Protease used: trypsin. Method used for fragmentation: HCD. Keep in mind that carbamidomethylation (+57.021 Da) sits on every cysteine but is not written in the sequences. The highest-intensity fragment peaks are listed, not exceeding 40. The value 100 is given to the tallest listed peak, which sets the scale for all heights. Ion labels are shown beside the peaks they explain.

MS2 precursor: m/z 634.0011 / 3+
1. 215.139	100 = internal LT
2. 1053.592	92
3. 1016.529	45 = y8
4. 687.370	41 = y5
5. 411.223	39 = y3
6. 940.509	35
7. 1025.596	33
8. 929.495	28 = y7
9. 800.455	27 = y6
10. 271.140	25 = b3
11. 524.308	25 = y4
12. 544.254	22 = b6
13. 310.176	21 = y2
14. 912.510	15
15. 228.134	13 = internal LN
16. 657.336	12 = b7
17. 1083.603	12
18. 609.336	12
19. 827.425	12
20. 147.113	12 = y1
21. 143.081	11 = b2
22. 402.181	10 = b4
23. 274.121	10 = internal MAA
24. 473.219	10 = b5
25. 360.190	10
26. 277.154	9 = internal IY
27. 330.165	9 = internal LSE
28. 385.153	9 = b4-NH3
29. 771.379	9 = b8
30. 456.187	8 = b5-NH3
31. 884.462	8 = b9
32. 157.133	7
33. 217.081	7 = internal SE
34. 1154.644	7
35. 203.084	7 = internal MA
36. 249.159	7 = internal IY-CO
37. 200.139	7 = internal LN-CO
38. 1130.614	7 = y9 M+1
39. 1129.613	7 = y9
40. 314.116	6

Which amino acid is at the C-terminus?
The residue is lysine (K).

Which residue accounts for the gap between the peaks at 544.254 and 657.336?
The spacing of 113.082 matches leucine or isoleucine (L/I), whose residue mass is 113.084.

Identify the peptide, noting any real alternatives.
1) AAQMAALNLSEIYLTYK - confident

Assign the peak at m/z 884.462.
The signal at m/z 884.462 corresponds to b9, namely the first 9 residues (AAQMAALNL), charge 1+.

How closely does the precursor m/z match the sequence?
Referenced to the computed m/z of 634.0010, the error is +0.1 ppm.